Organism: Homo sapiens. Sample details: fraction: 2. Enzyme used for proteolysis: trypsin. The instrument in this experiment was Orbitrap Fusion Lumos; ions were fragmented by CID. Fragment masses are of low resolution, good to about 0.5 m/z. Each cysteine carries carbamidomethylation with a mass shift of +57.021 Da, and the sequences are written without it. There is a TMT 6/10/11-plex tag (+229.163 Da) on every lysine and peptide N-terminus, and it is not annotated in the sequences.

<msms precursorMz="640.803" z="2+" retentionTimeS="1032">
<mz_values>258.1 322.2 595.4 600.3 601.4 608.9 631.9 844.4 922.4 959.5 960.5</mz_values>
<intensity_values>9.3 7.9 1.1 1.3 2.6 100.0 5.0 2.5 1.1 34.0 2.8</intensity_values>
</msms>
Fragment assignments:
959.5 b6
322.2 y2
631.9 precursor-H2O 2+
960.5 b6 iso1
601.4 b3
844.4 b5
922.4 y7
Interpretation: EIENEDM(+15.99)R (confidence 99%)
Elemental formula: C48[13C]4H86N13[15N]O21S
Matched intensity: 33%
Bond coverage: 4 of 7
Protein: Protein diaphanous homolog 1 (DIAPH1, O60610)
Location: 352-359
Observed mass: 1279.591 Da